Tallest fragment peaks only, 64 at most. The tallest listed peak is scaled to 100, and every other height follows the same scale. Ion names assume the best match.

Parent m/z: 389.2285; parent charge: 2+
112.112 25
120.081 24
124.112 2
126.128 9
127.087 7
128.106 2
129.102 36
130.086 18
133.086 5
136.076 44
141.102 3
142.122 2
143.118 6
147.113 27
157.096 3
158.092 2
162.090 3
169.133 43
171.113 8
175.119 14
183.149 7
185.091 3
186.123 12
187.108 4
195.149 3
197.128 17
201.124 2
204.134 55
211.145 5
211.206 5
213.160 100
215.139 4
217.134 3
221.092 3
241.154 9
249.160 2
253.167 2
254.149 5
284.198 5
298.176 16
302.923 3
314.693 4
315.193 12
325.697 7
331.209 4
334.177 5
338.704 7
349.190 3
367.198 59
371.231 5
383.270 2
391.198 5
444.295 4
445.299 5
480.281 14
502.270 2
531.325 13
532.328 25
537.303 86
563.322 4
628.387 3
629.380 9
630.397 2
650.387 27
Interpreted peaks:
mz,ion
367.198,y3
204.134,y2
136.076,immonium Y
129.102,y1-H2O
147.113,y1
130.086,y1-NH3
298.176,b3
480.281,y4
186.123,y2-H2O
334.177,int(IYG)
187.108,y2-NH3
349.190,y3-H2O
201.124,b2
Proposed sequence: ISPIYGK
Probability correct: 95%
Alternative assignments: none in contention
Modifications: none | Mass error: -1.0 ppm | Intensity explained: 34% | Bond coverage: 5 of 6 | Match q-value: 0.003 | Protein match: Fanconi anemia group J protein (BRIP1, Q9BX63) | Order not fixed by the main ion series: I1-S2

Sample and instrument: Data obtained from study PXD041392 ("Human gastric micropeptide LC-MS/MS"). Origin (species): Homo sapiens. Experimental condition: extract: 3-10 kDa ultrafiltration fraction. Digestion was done with trypsin. Acquisition: HCD on Orbitrap Fusion Lumos.